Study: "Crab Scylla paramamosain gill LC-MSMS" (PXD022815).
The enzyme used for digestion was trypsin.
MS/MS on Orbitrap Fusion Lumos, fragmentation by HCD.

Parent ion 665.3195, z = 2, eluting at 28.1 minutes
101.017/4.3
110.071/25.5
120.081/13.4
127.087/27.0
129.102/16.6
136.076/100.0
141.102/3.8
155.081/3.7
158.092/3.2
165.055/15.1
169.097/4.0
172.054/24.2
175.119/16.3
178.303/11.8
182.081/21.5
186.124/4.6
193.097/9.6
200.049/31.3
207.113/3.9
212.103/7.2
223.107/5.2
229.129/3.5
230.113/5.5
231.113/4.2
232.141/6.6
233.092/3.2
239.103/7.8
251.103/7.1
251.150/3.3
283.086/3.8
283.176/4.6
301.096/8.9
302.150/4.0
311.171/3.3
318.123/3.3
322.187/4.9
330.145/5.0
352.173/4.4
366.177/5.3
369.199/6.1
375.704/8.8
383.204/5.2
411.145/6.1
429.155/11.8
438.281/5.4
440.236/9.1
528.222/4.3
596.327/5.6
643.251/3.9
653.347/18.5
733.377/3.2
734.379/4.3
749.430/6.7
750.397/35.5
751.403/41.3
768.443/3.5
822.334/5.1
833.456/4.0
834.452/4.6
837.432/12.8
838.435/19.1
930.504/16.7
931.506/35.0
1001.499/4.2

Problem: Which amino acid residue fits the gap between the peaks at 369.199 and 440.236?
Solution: The peaks are 71.037 apart, matching alanine (A) with residue mass 71.037.

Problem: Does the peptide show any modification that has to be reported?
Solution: Yes, it is modified: cyclisation to pyroglutamate on the N-terminus.

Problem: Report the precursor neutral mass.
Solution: It is 1328.624 Da, since (m/z − 1.00728) × 2 gives that value.

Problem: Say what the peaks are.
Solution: y1 175.119, y2 232.141, y3 369.199, y4 440.236, y6 596.327, y7 653.347, y8 750.397, y8^2+ 375.704, y9 837.432, b3 330.145, y1-17 158.092, y3-17 352.173, y8-17 733.377, a2 231.113, a3 302.150, int(PGG) 212.103, int(PGGV) 311.171, Imm-H 110.071, Imm-F 120.081, Imm-Y 136.076

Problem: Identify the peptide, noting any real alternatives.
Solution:
1. [-17.0265]-QFAYSPGGVAHGR (confidence 99%)

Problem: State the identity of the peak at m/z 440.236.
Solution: That peak, m/z 440.236, is y4: the last 4 residues (AHGR), charge 1+.

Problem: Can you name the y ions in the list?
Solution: y1, y2, y3, y4, y6, y7, y8 and y9.